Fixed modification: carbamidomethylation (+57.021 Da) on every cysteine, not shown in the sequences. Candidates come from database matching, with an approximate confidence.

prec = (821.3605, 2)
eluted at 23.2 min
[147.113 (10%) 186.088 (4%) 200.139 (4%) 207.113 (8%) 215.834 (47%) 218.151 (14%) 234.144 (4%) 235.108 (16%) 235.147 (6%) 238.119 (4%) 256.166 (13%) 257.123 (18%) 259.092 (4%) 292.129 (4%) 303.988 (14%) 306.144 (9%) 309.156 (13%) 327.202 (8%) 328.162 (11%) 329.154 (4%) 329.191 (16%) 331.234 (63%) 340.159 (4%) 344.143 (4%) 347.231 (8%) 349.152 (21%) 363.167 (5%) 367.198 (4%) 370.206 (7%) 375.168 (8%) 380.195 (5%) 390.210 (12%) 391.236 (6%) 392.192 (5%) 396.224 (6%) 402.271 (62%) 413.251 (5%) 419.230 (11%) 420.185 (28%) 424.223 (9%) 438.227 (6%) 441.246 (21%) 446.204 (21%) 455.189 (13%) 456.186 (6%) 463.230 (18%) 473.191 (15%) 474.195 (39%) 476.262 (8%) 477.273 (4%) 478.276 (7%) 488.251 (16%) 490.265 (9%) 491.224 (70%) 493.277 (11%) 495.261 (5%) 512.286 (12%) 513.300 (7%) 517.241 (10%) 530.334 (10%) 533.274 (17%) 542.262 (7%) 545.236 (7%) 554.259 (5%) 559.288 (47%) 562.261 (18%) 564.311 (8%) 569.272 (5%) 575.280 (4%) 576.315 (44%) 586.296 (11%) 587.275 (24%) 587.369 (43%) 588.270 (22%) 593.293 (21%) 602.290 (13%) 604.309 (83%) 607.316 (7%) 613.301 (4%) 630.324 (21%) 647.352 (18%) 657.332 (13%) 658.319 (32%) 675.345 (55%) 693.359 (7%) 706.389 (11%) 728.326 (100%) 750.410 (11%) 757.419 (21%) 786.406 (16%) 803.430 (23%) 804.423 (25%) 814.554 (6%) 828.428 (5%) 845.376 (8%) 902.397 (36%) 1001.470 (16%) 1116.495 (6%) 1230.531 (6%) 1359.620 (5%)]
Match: GEPGANDVGGGEPDGGTR (fairly confident)
Calculated mass: 1640.7027 Da
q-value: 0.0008
Protein: La ribonucleoprotein 1, translational regulator (LARP1, A0AAA9SJ67)
Residues: 85-102
Species: Bos taurus
Neutral mass: 1640.706 Da
Residues the ladder does not order: G1-E2, P3-A5, G10-E12, P13-D14, G15-R18
Peak assignments: 390.210 is y4 | 602.290 is y6 | 728.326 is y16++ | 845.376 is y9 | 902.397 is y10 | 1001.470 is y11 | 1116.495 is y12 | 1230.531 is y13

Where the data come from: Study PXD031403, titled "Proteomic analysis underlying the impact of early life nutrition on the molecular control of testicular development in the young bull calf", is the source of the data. Material from Bos taurus was analysed. Sample details: material: testes parenchyma. Peptides were produced with trypsin as the protease. Tandem mass spectra were obtained on Q Exactive by means of HCD fragmentation.